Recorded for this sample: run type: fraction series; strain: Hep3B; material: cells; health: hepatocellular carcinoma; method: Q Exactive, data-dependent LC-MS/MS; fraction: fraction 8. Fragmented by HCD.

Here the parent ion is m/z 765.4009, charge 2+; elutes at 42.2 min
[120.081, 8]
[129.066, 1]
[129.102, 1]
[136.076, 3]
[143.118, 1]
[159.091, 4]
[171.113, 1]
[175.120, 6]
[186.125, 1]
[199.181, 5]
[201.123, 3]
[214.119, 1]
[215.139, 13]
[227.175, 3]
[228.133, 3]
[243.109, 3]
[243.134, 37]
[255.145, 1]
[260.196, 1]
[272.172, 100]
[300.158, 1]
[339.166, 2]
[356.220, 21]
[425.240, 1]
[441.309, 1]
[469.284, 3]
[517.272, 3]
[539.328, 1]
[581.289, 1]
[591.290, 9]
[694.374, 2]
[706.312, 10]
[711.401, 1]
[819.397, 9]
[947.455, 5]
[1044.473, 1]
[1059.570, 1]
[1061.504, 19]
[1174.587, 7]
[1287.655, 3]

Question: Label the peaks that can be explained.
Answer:
175.120 y1 +R
272.172 y2 +P
591.290 y5 +GFD
706.312 y6 +D
819.397 y7 +L
947.455 y8 +Q
1061.504 y9 +N
1174.587 y10 +I
1287.655 y11 +L
243.134 b2 +LE
356.220 b3 +L
711.401 b6 +INQ
255.145 y2-17
1044.473 y9-17
694.374 b6-17
215.139 a2
199.181 internal-LI-28
227.175 internal-LI
228.133 internal-IN
243.109 internal-NQ
120.081 immonium F

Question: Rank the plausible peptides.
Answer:
1) LELINQLDGFDPR, 0.99

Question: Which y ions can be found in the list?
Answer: y1, y2, y5, y6, y7, y8, y9, y10 and y11.

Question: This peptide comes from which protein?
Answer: 26S proteasome regulatory subunit 7 (PSMC2, P35998), residues 300 to 312.

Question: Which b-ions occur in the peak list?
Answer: b2, b3 and b6.

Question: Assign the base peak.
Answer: Peak m/z 272.172 -> y2: the last 2 residues (PR), charge 1+.